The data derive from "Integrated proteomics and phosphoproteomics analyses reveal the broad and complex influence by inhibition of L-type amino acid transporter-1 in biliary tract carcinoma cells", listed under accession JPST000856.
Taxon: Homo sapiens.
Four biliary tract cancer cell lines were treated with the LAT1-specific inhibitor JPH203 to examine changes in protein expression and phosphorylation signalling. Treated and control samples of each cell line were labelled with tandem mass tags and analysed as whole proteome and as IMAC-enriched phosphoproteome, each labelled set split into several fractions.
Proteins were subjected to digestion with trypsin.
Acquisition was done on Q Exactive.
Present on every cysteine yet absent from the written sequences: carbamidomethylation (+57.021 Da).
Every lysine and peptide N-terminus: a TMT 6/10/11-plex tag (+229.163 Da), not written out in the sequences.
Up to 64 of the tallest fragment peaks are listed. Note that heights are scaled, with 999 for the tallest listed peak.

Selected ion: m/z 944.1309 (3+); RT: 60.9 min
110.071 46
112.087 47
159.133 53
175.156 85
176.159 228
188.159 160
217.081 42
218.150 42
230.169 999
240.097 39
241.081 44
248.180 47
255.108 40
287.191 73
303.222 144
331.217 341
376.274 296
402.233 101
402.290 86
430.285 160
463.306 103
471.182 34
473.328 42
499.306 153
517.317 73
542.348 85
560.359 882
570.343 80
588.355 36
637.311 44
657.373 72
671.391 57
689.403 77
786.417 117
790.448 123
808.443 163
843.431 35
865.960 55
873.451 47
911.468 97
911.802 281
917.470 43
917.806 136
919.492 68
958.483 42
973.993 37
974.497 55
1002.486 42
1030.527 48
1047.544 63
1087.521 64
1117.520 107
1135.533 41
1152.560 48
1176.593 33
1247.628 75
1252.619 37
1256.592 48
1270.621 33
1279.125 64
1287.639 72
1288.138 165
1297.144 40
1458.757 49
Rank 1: TVSAS(+79.97)ESEDRLVAEQETEPSK (prob. 0.95)
Molecular formula: C109[13C]8H195N28[15N]2O48P | Explained intensity: 73% | Bonds covered: 16 of 20 | Protein match: Cell cycle progression protein 1 (CCPG1, Q9ULG6) | Residues: 184-204 | Taxon: Homo sapiens | Order not fixed by the main ion series: S5-E6, S7-E8, R10-V12
Annotation:
y1 376.274
y2 463.306
y3 560.359
y4 689.403
y5 790.448
y6 919.492
y7 1047.544
y8 1176.593
y9 1247.628
y12++ 808.443
y13++ 865.960
y15++ 973.993
b1 331.217
b2 430.285
b3 517.317
b4 588.355
y3-H2O 542.348
y4-H2O 671.391
y7-NH3 1030.527
b3-H2O 499.306
b4-H2O 570.343
b5-H3PO4 657.373
b6-H3PO4 786.417
b7-H3PO4 873.451
b8-H3PO4 1002.486
b9-H3PO4 1117.520
b10-H3PO4++ 637.311
b14-H3PO4++ 843.431
a1 303.222
a2 402.290
p-H3PO4+++ 911.468
internal-ES 217.081
imm(R-NH3) 112.087
intact tag 230.169
p-H3PO4+++ iso1 911.802
y15++ iso1 974.497